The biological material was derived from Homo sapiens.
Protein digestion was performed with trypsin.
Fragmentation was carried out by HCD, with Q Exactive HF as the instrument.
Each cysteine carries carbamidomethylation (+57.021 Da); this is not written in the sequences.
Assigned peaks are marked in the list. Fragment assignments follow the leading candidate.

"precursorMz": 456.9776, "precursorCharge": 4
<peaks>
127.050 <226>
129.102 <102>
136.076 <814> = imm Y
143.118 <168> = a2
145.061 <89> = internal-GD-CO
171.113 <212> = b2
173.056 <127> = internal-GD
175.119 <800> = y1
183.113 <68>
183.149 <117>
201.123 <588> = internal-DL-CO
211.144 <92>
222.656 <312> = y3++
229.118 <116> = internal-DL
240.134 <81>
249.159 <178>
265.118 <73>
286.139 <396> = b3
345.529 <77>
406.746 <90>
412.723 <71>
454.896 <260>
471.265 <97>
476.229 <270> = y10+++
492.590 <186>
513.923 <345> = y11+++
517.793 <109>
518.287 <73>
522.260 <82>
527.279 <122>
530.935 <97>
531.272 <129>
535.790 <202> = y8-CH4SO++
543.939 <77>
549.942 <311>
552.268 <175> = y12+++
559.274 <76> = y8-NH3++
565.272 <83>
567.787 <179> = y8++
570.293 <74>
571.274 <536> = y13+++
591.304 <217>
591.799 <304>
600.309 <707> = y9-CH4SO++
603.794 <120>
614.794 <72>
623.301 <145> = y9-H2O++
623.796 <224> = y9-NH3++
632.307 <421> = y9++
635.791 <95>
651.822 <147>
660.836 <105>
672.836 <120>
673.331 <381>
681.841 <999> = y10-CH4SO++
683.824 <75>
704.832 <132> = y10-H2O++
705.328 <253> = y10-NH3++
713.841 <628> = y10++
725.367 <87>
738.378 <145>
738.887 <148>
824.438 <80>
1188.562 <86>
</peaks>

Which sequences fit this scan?
LGDLYEEEM[Oxidation]RELRR, firm

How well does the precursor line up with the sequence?
The m/z calculates to 456.9782, so the error is -1.3 ppm.

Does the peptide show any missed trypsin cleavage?
2 missed, following R10 and R13.